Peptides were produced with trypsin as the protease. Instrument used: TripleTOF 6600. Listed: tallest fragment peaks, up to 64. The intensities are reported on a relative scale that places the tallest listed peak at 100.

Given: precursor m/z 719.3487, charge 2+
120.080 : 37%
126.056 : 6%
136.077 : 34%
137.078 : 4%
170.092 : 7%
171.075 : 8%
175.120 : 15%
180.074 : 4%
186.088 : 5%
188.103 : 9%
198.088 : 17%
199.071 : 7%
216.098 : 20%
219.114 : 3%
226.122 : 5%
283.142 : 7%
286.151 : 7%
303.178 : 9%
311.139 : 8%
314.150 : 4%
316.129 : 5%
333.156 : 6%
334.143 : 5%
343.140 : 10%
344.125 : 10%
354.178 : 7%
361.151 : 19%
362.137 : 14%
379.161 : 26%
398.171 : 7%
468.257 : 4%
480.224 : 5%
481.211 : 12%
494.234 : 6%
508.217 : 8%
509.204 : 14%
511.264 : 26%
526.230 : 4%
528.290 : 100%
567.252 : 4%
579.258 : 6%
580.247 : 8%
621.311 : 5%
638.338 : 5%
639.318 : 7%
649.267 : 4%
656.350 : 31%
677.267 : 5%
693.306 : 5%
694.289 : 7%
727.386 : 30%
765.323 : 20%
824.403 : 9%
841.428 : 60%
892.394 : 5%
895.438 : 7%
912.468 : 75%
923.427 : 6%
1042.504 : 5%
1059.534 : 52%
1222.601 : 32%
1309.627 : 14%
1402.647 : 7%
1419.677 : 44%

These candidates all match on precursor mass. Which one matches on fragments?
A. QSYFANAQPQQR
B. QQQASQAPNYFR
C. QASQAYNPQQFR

A
Matched fragment ions of the b and y series: 13 for A, 3 for B and 2 for C.

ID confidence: near certain
Assignments:
imm F: 120.08
imm Y: 136.08
imm Y iso1: 137.08
y_1: 175.12
internal AN: 186.09
a_2: 188.10
b_2-H2O: 198.09
b_2-NH3: 199.07
b_2: 216.10
internal FA: 219.11
internal YF-CO: 283.14
y_2-NH3: 286.15
y_2: 303.18
internal YF: 311.14
internal FAN: 333.16
internal QPQ: 354.18
b_3-H2O: 361.15
b_3-NH3: 362.14
b_3: 379.16
internal SYF: 398.17
b_4-H2O: 508.22
b_4-NH3: 509.20
y_4-NH3: 511.26
b_4: 526.23
y_4: 528.29
b_5-H2O: 579.26
b_5-NH3: 580.25
y_5-NH3: 639.32
y_5: 656.35
b_6-H2O: 693.31
b_6-NH3: 694.29
y_6: 727.39
b_7-NH3: 765.32
y_7-NH3: 824.40
y_7: 841.43
b_8-H2O: 892.39
y_8-NH3: 895.44
y_8: 912.47
y_9-NH3: 1042.50
y_9: 1059.53
y_10: 1222.60
y_11: 1309.63